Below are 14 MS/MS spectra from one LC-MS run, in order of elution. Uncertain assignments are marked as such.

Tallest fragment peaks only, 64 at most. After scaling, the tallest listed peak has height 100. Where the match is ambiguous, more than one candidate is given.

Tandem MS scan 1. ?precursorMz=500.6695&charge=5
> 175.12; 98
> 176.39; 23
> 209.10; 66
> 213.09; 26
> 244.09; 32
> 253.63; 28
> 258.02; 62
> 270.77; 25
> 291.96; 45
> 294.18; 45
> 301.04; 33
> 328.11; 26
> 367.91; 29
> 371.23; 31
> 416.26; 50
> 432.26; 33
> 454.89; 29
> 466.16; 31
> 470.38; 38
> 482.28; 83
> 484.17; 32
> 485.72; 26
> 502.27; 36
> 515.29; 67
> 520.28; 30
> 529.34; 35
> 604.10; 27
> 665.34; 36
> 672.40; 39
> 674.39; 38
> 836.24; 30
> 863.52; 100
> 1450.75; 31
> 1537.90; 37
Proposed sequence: AHPLTYQQDPDGAIKPQHVVKR as its M+1 isotope (90%)
Modifications: none
Calculated mass: 2497.3190 Da
Explained intensity: 41%
Backbone bonds with an ion: 6 of 21
Protein match: Acetolactate synthase (ilvI, A0A0K2G8J7)
Residues: 357-378
Organism: Nitrospira moscoviensis
Annotated peaks:
y1+	175.12
b2+	209.10
int. DGA	244.09
int. DPD	328.11
y7++	432.26
y13+++	482.28
b5-H2O+	502.27
b5+	520.28
b6-H2O+	665.34
y12++	674.39
y7+	863.52

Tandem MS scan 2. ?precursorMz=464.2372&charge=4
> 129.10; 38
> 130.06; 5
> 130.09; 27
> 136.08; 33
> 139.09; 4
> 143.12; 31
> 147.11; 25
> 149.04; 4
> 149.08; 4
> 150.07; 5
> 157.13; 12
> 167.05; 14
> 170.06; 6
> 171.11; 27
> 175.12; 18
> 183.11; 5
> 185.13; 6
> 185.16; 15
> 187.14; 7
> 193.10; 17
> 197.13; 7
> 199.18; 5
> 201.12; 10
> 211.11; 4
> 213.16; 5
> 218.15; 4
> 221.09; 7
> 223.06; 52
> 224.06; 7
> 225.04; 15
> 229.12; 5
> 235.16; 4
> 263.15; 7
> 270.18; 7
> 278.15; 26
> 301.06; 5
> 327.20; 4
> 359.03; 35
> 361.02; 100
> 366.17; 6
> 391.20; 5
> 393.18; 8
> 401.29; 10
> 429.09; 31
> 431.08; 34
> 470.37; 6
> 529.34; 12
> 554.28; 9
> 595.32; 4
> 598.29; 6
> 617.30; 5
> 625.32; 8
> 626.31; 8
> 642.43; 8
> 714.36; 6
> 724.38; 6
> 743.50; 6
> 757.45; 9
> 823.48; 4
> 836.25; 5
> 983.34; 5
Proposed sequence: VAVIGYGSQGHAHALN(+0.98)MK (90%)
Modifications: deamidation on N16
Calculated mass: 1852.9254 Da
Explained intensity: 30%
Backbone bonds with an ion: 7 of 17
Protein match: Ketol-acid reductoisomerase (NADP(+)) (ilvC, A0A0K2G8M2)
Residues: 19-36
Organism: Nitrospira moscoviensis
Annotated peaks:
y1-H2O+	129.10
y1-NH3+	130.09
immonium Y	136.08
a2+	143.12
y1+	147.11
b2+	171.11
b3+	270.18
y2+	278.15
y3+	393.18
y10++	554.28
y12-H2O++	617.30
y6+	714.36

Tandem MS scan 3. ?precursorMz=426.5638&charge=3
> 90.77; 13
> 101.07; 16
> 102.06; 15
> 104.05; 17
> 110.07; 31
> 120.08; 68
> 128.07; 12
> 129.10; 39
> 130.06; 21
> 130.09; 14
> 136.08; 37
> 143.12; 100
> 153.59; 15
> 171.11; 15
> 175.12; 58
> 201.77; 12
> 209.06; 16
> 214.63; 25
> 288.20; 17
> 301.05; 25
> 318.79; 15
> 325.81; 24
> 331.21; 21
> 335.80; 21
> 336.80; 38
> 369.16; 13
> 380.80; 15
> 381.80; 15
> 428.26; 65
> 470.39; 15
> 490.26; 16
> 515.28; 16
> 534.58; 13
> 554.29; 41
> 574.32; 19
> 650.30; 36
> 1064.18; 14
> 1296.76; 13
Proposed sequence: AVQTLDISPVGR with a sodium ion in place of a proton (+21.982 Da); the site is not settled (90%)
Protein match: Putative NiFe hydrogenase large subunit (NITMOv2_1640, A0A088NAA0)
Residues: 2-13
Organism: Nitrospira moscoviensis
Annotated peaks:
immonium Q	101.07
a2+	143.12
b2+	171.11
y1+	175.12
y4++	214.63
y3+	331.21
y4+	428.26
y9++	490.26
y5+	515.28
y10++	554.29
b6+	650.30

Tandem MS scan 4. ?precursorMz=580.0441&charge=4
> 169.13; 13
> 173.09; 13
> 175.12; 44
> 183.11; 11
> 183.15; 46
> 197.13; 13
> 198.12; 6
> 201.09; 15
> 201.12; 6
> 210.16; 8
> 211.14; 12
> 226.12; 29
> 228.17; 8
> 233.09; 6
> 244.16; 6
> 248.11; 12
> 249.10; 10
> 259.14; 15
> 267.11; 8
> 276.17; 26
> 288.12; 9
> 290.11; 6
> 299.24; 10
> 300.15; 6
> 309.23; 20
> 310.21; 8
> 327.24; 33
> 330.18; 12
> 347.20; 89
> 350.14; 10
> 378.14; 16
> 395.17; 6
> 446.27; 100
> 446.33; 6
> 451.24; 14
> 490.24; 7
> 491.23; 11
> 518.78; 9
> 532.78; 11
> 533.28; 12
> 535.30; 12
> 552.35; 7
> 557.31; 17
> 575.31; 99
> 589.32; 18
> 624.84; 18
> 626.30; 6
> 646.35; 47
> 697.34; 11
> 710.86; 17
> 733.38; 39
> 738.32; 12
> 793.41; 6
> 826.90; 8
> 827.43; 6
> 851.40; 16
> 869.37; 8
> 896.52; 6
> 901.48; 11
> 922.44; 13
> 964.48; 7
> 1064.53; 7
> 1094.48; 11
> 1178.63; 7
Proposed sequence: KVVPQPDHYLAN(+0.98)GYSAEVATR as its M+1 isotope (90%)
Modifications: deamidation on N12
Calculated mass: 2315.1546 Da
Explained intensity: 75%
Backbone bonds with an ion: 15 of 20
Protein match: Putative NADH-quinone oxidoreductase, subunit G (NITMOv2_0163, A0A0K2G6N0)
Residues: 752-772
Organism: Nitrospira moscoviensis
Annotated peaks:
int. VP-CO	169.13
int. AT	173.09
y1+	175.12
int. VP	197.13
int. PQ-CO	198.12
int. AE	201.09
b2-H2O+	210.16
b2-NH3+	211.14
int. PQ	226.12
b2+	228.17
y2-NH3+	259.14
y2+	276.17
int. SAE	288.12
a3+	299.24
int. LAN(+0.98)	300.15
b3-H2O+	309.23
b3-NH3+	310.21
b3+	327.24
y3-NH3+	330.18
y3+	347.20
int. PDH	350.14
y4+	446.27
b8++	451.24
b9++	532.78
b9++ isotope	533.28
b5+	552.35
y5-H2O+	557.31
y5+	575.31
b10++	589.32
b11++	624.84
y6+	646.35
b13++	710.86
y7+	733.38
int. PQPDHY	738.32
b15-H2O++	826.90
b8+	901.48

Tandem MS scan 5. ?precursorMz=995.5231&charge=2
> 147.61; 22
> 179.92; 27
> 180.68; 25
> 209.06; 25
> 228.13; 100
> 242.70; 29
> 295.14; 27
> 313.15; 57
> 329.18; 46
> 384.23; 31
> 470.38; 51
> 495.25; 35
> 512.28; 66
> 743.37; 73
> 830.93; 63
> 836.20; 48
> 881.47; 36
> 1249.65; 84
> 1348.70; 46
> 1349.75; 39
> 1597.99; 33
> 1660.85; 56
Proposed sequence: INTPGGTVTASDIIHHEVK as its M+1 isotope (90%)
Modifications: none
Calculated mass: 1988.0327 Da
Explained intensity: 57%
Backbone bonds with an ion: 5 of 18
Protein match: Putative Signal peptide peptidase SppA (NITMOv2_3323, A0A0K2GFI8)
Residues: 91-109
Organism: Nitrospira moscoviensis
Annotated peaks:
b2+	228.13
int. NTP-H2O	295.14
int. NTP	313.15
b3+	329.18
y4-NH3+	495.25
y4+	512.28
y16++	830.93
y11+	1249.65
y12+	1348.70
y16+	1660.85

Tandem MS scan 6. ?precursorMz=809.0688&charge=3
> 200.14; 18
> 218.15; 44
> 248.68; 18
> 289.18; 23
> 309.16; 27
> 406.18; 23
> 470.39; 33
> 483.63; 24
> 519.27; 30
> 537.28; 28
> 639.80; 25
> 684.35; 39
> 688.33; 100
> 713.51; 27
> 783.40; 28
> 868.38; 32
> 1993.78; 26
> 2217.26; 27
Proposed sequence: AGAHSLFVTTGNEAAHEQAELAAK as its M+2 isotope (60%)
Annotated peaks:
y2-H2O+	200.14
y2+	218.15
y3+	289.18
b5-H2O+	406.18
b6-H2O+	519.27
b6+	537.28
b7+	684.35

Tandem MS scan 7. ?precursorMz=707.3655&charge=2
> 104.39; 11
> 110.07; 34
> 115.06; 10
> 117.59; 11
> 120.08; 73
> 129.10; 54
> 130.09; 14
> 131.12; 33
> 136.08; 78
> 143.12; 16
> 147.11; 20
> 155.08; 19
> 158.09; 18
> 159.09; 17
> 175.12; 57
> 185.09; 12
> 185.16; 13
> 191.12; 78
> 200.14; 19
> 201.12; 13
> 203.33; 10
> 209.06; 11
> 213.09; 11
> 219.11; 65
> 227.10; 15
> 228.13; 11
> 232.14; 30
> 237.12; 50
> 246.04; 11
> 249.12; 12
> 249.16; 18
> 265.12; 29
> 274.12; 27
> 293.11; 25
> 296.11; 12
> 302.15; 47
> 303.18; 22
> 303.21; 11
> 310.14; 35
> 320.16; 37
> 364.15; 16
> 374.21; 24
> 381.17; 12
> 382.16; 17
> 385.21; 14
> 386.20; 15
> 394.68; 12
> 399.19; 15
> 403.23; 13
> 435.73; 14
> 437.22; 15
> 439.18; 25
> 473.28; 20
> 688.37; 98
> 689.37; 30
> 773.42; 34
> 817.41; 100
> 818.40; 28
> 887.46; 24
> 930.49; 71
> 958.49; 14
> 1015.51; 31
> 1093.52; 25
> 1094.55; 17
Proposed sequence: AFTYLESQVAAGR as its M+1 isotope (90%)
Modifications: none
Calculated mass: 1411.7096 Da
Explained intensity: 55%
Backbone bonds with an ion: 10 of 12
Protein match: DUF255 domain-containing protein (NITMOv2_2100, A0A0K2GD45)
Residues: 908-920
Organism: Nitrospira moscoviensis
Annotated peaks:
immonium F	120.08
immonium Y	136.08
y1-NH3+	158.09
y1+	175.12
a2+	191.12
int. QV-CO	200.14
b2+	219.11
int. QV	228.13
y2+	232.14
int. TY-CO	237.12
int. FT	249.12
int. TY	265.12
b3-H2O+	302.15
y3+	303.18
b3+	320.16
y4+	374.21
int. SQVA	386.20
y5+	473.28
y7+	688.37
y8+	817.41
y9+	930.49
b10-NH3+	1093.52

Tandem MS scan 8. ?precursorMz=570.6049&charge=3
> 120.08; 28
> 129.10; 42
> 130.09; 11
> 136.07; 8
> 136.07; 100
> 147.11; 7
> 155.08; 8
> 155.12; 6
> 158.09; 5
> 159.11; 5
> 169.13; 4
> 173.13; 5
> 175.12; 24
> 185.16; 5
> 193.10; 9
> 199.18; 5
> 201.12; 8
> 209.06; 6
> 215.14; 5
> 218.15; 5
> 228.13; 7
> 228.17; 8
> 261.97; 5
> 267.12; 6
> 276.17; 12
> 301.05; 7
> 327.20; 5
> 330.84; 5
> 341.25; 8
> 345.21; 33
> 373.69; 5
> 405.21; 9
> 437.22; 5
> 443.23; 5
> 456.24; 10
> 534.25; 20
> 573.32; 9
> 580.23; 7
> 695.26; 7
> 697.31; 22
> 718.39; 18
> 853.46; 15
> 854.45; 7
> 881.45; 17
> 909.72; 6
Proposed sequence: IRDYLGYMYEETR as its M+1 isotope (99%)
Modifications: none
Calculated mass: 1707.7927 Da
Explained intensity: 44%
Backbone bonds with an ion: 7 of 12
Protein match: Uncharacterized protein (NITMOv2_3773, A0A0K2GH35)
Residues: 317-329
Organism: Nitrospira moscoviensis
Annotated peaks:
immonium Y	136.07
y1-NH3+	158.09
y1+	175.12
y2+	276.17
y3+	405.21
y4+	534.25
y5+	697.31
b6+	718.39
a7+	853.46
b7+	881.45

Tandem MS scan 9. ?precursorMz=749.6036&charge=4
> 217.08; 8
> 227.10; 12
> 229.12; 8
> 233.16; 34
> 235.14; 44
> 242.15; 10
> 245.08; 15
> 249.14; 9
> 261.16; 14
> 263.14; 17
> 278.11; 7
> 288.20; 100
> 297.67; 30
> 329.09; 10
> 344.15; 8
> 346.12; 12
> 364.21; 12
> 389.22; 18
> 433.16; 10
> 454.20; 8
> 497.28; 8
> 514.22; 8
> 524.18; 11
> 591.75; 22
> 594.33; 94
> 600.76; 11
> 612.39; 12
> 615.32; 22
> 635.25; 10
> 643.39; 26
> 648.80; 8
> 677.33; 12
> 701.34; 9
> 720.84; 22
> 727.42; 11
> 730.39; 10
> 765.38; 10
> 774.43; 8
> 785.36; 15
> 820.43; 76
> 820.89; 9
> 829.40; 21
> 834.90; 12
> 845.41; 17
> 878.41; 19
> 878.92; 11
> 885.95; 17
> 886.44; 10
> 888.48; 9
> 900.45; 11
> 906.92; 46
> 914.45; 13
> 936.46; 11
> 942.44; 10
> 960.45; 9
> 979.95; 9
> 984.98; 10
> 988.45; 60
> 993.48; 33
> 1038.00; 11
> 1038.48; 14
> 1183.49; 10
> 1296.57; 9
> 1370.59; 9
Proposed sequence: FLQVSTDEVYGSVESGHSTEDDRLAPR as its M+1 isotope (90%)
Modifications: none
Calculated mass: 2993.4003 Da
Explained intensity: 30%
Backbone bonds with an ion: 12 of 26
Protein match: dTDP-glucose 4,6-dehydratase (rmlB, A0A0K2GGY4)
Residues: 118-144
Organism: Nitrospira moscoviensis
Annotated peaks:
a2+	233.16
b2+	261.16
int. DEV	344.15
int. TDE	346.12
y6++	364.21
b3+	389.22
int. STDE	433.16
y5+	612.39
y12++	677.33
y13++	720.84
y6+	727.42
y14++	785.36
y15++	834.90
y16++	878.41
y17++	906.92
y18-NH3++	979.95
y18++	988.45
y19++	1038.00
b22-NH3++	1183.49

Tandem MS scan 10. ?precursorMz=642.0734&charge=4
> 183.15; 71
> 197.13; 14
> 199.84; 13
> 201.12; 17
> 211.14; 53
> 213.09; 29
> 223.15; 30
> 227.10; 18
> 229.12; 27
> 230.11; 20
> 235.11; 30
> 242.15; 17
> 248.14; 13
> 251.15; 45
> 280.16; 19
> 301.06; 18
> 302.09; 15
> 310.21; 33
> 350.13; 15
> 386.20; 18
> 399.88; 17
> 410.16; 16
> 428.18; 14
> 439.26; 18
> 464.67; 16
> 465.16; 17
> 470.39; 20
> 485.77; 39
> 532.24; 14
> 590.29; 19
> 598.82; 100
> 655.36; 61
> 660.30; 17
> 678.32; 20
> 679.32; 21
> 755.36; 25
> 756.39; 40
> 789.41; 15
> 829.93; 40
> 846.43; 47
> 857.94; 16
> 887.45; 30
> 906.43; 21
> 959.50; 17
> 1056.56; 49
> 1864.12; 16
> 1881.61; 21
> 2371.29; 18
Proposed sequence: HIPDSQIDFSDIPEATEPQLRR as its M+1 isotope (90%)
Modifications: none
Calculated mass: 2563.2667 Da
Explained intensity: 41%
Backbone bonds with an ion: 8 of 21
Protein match: Uncharacterized protein (NITMOv2_0933, A0A0K2G9U7)
Residues: 21-42
Organism: Nitrospira moscoviensis
Annotated peaks:
a2+	223.15
b2+	251.15
int. DFS	350.13
int. PDSQ	428.18
int. DFSD	465.16
y8++	485.77
b5-H2O+	532.24
y10++	598.82
y11++	655.36
b6-H2O+	660.30
b6+	678.32
b6+ isotope	679.32
y13++	756.39
y14++	829.93
y15++	887.45
b8+	906.43

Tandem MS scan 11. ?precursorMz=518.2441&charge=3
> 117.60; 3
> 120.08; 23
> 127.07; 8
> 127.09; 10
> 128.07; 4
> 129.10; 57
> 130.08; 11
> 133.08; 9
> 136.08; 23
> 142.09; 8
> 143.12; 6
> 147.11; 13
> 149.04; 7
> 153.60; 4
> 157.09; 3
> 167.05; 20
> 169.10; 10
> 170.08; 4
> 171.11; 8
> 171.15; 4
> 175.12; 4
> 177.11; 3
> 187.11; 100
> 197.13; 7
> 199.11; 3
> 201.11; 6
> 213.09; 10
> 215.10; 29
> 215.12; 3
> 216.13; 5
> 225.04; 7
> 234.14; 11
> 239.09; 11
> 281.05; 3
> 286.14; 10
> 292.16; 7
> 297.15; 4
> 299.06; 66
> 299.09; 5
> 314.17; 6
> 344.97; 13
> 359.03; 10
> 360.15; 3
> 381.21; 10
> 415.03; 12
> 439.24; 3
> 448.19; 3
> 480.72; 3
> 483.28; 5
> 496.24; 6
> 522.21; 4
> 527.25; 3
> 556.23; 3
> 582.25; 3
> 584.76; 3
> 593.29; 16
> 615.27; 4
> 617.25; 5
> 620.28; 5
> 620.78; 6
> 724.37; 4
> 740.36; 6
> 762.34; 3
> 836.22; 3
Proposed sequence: DVVADYKFPDFSK with a sodium ion in place of a proton (+21.982 Da) (unlocalised) (90%)
Annotated peaks:
immonium F	120.08
y1-H2O+	129.10
y1-NH3+	130.08
immonium Y	136.08
int. VA-CO	143.12
y1+	147.11
int. VA	171.11
a2+	187.11
int. PD	213.09
b2+	215.10
y2-H2O+	216.13
y2+	234.14
int. YK	292.16
y5++	297.15
b3+	314.17
int. FPD	360.15
y3+	381.21
b8++	480.72
y4+	496.24
b5+	522.21
y9++	584.76
y5+	593.29
y10++	620.28
y10++ isotope	620.78
y6+	740.36

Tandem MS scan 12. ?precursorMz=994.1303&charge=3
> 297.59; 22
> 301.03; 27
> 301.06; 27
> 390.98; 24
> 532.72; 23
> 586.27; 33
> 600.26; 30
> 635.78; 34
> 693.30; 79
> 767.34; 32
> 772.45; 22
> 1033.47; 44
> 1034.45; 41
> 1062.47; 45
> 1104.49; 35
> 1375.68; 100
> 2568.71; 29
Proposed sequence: SYRPMPSEGGHADFAPNNDYEIELLR as its M+2 isotope (60%)
Annotated peaks:
b11++	600.26
b12++	635.78
b13++	693.30
y6+	772.45
b10+	1062.47
y11+	1375.68

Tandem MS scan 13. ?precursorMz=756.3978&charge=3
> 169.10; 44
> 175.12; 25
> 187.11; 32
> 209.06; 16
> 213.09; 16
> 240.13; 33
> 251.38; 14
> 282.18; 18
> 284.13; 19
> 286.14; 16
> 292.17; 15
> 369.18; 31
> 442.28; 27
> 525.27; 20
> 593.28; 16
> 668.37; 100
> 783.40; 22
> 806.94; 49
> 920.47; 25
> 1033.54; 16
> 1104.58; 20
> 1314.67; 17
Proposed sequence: IGDPAAEPALVQALHDPEPAVR as its M+1 isotope (90%)
Modifications: none
Calculated mass: 2265.1753 Da
Explained intensity: 77%
Backbone bonds with an ion: 9 of 21
Protein match: HEAT repeat domain-containing protein (NITMOv2_0190, A0A0K2G6S4)
Residues: 57-78
Organism: Nitrospira moscoviensis
Annotated peaks:
int. PA	169.10
y1+	175.12
int. DP	213.09
int. PAA	240.13
int. PAL	282.18
b3+	286.14
int. PAAE	369.18
y4+	442.28
b6+	525.27
y6+	668.37
y7+	783.40
y15++	806.94
y9+	1033.54
y10+	1104.58
y12-NH3+	1314.67

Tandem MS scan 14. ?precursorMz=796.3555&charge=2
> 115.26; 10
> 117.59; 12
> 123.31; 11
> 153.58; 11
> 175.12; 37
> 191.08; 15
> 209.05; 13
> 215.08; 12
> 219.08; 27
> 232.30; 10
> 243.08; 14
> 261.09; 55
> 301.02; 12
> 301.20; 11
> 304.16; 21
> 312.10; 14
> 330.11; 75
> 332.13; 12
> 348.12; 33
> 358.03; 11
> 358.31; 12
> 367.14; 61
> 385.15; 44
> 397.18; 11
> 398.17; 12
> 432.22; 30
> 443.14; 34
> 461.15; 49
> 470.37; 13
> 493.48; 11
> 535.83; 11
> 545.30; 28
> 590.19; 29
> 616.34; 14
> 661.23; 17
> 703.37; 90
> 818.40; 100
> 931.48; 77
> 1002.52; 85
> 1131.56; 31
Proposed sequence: C(+39.99)VSMEALDSALQER (75%)
Annotated peaks:
y1+	175.12
int. SM-CO	191.08
a2+	215.08
int. SM	219.08
b2+	243.08
int. ME	261.09
y2+	304.16
b3-H2O+	312.10
b3+	330.11
int. MEA	332.13
int. SME	348.12
y3+	432.22
b4-H2O+	443.14
b4+	461.15
y4+	545.30
b5+	590.19
y5+	616.34
b6+	661.23
y6+	703.37
y7+	818.40
y8+	931.48
y9+	1002.52
y10+	1131.56

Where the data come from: Organism of origin: Nitrospira moscoviensis. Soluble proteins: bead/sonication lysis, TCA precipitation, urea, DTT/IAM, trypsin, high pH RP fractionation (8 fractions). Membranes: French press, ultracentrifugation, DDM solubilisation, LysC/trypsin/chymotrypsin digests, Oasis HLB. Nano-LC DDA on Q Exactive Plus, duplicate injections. Conditions of this sample: run type: fraction series; strain: M-1; genome: NZ_CP011801.1; material: cells; medium: NOB mineral salts medium with nitrite; setting: membrane bioreactor, steady state; extract: soluble protein fraction, high pH reversed-phase fractionated; fraction: high pH fraction 4. Cleavage enzyme: trypsin.